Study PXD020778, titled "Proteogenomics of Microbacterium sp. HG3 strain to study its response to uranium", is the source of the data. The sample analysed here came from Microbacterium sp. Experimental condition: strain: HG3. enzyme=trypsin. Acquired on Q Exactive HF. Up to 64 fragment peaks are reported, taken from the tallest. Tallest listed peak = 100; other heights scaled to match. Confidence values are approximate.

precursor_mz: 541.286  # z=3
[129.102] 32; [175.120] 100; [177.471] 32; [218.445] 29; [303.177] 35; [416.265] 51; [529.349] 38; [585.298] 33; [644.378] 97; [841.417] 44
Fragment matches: y1 +R at 175.120; y3 +AG at 303.177; y4 +L at 416.265; y5 +L at 529.349; y6 +D at 644.378; b5 at 585.298; b7 +QQ at 841.417
Interpretation: GLREEQQHDLLAGR
How sure: 99%
Mods: none | Chemical formula: C67H112N24O23 | Calculated monoisotopic mass: 1620.8332 Da | Bonds covered: 7 of 13 | Observed mass: 1620.836 Da | Order not fixed by the main ion series: G1-E5, A12-G13